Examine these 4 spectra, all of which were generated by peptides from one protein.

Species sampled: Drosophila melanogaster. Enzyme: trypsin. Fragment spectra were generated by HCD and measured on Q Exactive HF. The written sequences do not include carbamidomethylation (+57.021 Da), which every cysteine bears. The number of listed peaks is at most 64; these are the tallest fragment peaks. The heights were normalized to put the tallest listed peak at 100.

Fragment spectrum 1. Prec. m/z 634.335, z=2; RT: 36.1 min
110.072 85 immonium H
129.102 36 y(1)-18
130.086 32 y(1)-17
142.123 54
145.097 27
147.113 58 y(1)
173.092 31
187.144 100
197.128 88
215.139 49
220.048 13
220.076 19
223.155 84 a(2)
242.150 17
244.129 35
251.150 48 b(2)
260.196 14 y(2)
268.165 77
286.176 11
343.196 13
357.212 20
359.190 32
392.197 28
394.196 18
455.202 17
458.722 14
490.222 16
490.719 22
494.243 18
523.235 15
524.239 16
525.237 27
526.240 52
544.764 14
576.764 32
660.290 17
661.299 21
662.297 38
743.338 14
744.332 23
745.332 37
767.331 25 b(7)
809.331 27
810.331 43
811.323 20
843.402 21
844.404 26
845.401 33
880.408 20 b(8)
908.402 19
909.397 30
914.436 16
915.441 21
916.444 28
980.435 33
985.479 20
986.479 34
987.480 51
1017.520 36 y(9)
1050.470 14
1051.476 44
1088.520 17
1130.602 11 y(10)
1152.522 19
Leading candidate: HISNDEAIQLK
ID confidence: 0.99
Also possible: none in contention

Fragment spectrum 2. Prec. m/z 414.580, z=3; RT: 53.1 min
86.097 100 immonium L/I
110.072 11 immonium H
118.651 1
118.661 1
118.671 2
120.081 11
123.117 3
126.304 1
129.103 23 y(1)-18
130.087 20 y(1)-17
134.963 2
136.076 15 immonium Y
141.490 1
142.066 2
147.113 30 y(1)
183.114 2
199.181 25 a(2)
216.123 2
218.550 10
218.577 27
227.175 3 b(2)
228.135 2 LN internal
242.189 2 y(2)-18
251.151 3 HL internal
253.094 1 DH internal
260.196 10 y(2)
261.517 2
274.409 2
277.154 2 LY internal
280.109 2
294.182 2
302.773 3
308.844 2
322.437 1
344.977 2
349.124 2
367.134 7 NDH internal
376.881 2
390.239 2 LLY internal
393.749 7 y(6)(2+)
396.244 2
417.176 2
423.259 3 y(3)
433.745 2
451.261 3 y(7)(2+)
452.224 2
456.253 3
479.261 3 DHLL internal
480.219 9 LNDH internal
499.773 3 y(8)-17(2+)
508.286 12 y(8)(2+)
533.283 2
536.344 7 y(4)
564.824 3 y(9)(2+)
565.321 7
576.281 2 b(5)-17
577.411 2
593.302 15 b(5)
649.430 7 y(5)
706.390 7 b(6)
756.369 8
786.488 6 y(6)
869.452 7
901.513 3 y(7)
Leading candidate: LLNDHLLYLK
ID confidence: 0.99
Also possible: none in contention

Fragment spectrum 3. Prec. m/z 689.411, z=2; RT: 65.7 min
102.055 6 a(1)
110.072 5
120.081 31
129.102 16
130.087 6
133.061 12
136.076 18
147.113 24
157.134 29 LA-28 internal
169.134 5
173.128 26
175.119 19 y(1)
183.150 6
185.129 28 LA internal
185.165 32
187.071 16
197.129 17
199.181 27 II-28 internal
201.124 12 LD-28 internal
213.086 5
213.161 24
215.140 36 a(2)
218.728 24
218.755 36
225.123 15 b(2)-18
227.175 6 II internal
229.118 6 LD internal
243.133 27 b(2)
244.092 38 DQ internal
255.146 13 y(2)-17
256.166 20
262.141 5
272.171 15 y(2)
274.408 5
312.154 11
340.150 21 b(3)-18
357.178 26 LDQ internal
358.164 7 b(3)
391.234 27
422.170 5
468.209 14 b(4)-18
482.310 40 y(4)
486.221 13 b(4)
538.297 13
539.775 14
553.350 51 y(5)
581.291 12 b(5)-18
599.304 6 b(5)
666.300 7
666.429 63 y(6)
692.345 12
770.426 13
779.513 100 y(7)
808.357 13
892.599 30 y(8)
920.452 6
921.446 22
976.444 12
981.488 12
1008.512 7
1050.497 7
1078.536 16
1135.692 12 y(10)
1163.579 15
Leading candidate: ELDQIILAPLPR
ID confidence: 0.99
Also possible: none in contention

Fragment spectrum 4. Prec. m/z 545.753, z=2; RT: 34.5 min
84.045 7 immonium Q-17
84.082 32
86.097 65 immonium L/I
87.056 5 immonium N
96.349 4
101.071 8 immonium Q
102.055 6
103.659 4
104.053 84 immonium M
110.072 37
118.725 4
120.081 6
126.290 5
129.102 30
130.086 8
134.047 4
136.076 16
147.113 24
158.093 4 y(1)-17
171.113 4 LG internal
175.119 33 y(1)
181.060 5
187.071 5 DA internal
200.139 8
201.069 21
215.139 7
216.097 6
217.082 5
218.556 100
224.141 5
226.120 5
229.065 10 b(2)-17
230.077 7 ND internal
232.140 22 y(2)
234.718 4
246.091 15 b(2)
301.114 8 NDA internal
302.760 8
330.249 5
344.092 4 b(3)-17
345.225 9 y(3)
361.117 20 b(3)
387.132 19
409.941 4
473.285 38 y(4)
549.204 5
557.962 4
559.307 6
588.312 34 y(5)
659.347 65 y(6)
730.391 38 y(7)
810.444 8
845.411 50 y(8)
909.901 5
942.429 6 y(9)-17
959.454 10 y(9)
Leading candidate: MNDAADQLGR
ID confidence: 0.99
Also possible: none in contention

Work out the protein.
Short stop, isoform H (shot, A1Z9J3).